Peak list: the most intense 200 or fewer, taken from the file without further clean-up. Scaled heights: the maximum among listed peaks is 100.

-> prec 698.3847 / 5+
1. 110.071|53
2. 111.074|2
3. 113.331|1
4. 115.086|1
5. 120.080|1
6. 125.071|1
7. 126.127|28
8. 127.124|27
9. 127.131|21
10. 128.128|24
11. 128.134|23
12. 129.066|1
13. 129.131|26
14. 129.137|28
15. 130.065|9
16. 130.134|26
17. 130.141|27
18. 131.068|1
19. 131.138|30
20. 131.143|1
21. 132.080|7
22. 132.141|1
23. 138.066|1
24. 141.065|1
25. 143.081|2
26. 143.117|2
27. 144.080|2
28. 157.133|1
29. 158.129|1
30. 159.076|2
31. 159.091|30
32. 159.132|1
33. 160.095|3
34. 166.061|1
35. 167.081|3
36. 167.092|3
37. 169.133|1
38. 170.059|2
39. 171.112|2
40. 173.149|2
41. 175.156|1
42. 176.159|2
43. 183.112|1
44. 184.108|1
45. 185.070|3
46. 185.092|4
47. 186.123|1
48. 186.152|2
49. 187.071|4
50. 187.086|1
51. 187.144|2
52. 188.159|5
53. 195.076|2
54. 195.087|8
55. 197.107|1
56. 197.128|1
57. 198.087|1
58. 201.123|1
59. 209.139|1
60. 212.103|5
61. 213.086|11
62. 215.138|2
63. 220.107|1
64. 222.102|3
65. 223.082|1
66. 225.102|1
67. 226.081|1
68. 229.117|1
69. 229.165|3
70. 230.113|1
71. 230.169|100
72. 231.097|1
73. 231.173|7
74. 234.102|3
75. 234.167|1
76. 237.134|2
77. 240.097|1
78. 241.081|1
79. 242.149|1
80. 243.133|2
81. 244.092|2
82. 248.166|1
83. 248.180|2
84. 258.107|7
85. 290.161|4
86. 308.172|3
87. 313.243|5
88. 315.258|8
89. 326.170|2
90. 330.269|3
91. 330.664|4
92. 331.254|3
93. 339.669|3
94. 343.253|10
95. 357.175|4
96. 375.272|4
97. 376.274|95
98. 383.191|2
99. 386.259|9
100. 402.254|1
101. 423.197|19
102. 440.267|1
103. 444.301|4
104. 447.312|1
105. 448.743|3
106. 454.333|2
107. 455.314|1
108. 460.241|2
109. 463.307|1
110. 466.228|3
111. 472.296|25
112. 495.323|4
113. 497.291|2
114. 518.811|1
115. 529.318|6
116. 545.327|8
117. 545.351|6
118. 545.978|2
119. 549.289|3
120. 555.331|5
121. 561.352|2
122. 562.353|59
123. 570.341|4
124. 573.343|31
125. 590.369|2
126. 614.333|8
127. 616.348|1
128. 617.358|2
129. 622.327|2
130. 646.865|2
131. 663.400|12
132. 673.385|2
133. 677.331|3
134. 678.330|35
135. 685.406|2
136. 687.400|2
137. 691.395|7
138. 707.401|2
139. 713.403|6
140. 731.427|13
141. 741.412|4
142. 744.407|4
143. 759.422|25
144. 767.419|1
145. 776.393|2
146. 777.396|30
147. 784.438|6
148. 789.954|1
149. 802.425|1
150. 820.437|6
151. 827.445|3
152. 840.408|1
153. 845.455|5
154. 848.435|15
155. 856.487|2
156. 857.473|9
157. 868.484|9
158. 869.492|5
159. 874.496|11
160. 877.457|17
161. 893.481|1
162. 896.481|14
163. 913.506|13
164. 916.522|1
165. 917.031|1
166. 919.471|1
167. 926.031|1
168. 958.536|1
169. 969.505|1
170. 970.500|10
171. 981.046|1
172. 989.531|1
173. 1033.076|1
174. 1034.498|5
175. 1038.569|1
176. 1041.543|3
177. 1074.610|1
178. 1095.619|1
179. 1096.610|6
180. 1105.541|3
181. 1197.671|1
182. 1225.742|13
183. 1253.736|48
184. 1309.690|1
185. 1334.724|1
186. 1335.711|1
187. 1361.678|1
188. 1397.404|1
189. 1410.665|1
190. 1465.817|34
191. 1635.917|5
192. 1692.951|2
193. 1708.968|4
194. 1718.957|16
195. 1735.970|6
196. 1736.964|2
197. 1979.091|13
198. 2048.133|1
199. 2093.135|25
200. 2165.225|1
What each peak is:
376.274  y1
562.353  y2
663.400  y3
874.496  y5
989.531  y6
343.253  b1
472.296  b2
573.343  b3
759.422  b4
896.481  b5
448.743  b5²⁺
1253.736  b6
1465.817  b8
789.954  b9²⁺
1635.917  b10
545.978  b10³⁺
617.358  b12³⁺
1979.091  b13
2093.135  b14
1096.610  b15²⁺
545.327  y2-NH3
856.487  y5-H2O
857.473  y5-NH3
555.331  b3-H2O
741.412  b4-H2O
1718.957  b11-H2O
916.522  b12-H2O²⁺
981.046  b13-H2O²⁺
315.258  a1
444.301  a2
545.351  a3
731.427  a4
868.484  a5
1225.742  a6
141.065  int. GT-H2O
143.117  int. LG-CO
159.076  int. GT
167.092  int. HG-CO
171.112  int. LG
184.108  int. PN-CO
185.092  int. PD-CO
187.144  int. TL-CO
195.087  int. HG
197.128  int. TL-H2O
201.123  int. DL-CO
209.139  int. VH-CO
212.103  int. PN
213.086  int. PD
215.138  int. TL
226.081  int. EN-H2O
229.117  int. DL
231.097  int. ET
237.134  int. VH
243.133  int. LE
244.092  int. EN
308.172  int. HGL
326.170  int. PDL
357.175  int. LEN
383.191  int. PDLG
423.197  int. HGLD
455.314  int. K(+229.16)P
495.323  int. HK(+229.16)
570.341  int. K(+229.16)PD
707.401  int. HK(+229.16)PD
110.071  imm(H)
159.091  imm(W)
230.169  tag ion
126.127  reporter ion
127.124  reporter ion
127.131  reporter ion
128.128  reporter ion
128.134  reporter ion
129.131  reporter ion
129.137  reporter ion
130.134  reporter ion
130.141  reporter ion
131.138  reporter ion
131.143  reporter ion
111.074  imm(H)+i
132.141  reporter ion+i
160.095  imm(W)+i
231.173  tag ion+i
869.492  a5+i
917.031  b12-H2O²⁺+i
Ranked matches:
#1 (+229.16)-IETWHK(+229.16)PDLGTLENVHGLDPNTWK(+229.16), very high, 99%
Modified residues: a TMT 6/10/11-plex tag on the N-terminus, a TMT 6/10/11-plex tag on K6 and a TMT 6/10/11-plex tag on K24; Molecular formula: C151[13C]12H250N37[15N]3O44; Calculated mass: 3486.8868 Da; Share of listed intensity explained: 75%; Backbone bonds with an ion: 18 of 23; Source protein: Phosphatidylinositol transfer protein beta isoform (PITPNB, P48739); Organism: Homo sapiens; Observed mass: 3486.887 Da; Residues whose order the peaks leave open: P7-D8, T11-L12, H16-L18, P20-N21

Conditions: Species sampled: Homo sapiens. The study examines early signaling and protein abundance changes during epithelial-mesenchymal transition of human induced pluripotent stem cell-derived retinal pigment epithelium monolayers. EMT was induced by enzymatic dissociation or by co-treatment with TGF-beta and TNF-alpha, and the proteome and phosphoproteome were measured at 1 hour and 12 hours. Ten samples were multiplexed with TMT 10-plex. Recorded for this sample: strain: hiPSC-derived retinal pigment epithelium (from IMR-90 fibroblast iPSCs); material: cells. Protein digestion was performed with trypsin. Analysis was carried out on Q Exactive. Fragment m/z values are singly charged equivalents where a charge could be assigned, and as recorded otherwise.